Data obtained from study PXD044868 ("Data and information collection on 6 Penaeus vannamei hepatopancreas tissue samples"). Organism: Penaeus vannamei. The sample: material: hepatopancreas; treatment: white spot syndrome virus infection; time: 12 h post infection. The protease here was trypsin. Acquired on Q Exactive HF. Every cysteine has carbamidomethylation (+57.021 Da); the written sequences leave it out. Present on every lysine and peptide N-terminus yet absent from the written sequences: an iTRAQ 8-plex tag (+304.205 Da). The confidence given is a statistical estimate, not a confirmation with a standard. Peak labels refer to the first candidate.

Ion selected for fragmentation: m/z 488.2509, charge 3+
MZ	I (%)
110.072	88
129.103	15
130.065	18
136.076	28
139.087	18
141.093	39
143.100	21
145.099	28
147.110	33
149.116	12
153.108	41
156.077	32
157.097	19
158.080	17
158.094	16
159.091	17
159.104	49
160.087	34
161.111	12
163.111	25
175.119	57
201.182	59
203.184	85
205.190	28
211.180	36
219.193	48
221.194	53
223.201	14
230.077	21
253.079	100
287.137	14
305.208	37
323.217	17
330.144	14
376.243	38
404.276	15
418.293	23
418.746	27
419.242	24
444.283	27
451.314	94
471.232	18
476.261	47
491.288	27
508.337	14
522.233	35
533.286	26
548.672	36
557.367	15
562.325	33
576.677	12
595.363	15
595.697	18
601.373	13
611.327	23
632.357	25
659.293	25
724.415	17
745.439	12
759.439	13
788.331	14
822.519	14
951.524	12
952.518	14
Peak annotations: 175.119 [y1], 522.233 [y4], 659.293 [y5], 330.144 [y5 2+], 788.331 [y6], 491.288 [b1], 562.325 [b2], 158.094 [y1-NH3], 287.137 [y2-NH3], 110.072 [imm. H], 159.091 [imm. W]
Best match: WALEHSMER, probability 0.99
Molecular formula: C57[13C]7H99N18[15N]O18S
Precursor mass error: -2.2 ppm
Intensity explained: 18%
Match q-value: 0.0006
From protein: Uncharacterized protein (C7M84_000468, A0A3R7PS20)
Taxon: Penaeus vannamei